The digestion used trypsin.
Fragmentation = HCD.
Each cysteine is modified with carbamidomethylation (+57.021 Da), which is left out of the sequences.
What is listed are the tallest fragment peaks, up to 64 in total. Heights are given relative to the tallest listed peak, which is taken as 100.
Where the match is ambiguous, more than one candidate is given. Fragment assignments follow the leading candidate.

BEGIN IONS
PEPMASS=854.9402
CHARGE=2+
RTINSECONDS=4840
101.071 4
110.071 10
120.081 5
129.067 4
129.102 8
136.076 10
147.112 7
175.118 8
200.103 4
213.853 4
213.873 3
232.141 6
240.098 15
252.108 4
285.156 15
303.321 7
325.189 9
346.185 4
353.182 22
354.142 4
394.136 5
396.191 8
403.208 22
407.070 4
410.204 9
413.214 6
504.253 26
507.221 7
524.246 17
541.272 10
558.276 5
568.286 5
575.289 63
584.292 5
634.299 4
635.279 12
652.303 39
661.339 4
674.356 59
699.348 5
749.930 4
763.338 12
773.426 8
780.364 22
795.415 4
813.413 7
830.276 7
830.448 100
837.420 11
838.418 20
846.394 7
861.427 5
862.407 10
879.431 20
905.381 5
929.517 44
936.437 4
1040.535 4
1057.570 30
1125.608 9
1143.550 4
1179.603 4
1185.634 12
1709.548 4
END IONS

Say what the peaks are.
175.12 y1, 232.14 y2, 346.19 y3, 403.21 y4, 504.25 y5, 575.29 y6, 674.36 y7, 773.43 y8, 830.45 y9, 929.52 y10, 1057.57 y11, 1185.63 y12, 240.10 b2, 353.18 b3, 410.20 b4, 524.25 b5, 652.30 b6, 780.36 b7, 879.43 b8, 813.41 y9-NH3, 507.22 b5-NH3, 634.30 b6-H2O, 635.28 b6-NH3, 763.34 b7-NH3, 861.43 b8-H2O, 862.41 b8-NH3, 325.19 a3, 285.16 internal-LGN, 413.21 internal-QLGN, 101.07 immonium Q

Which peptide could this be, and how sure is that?
[Gln->pyro-Glu]-QQLGNQQVGVVATGNGR
Confidence: firm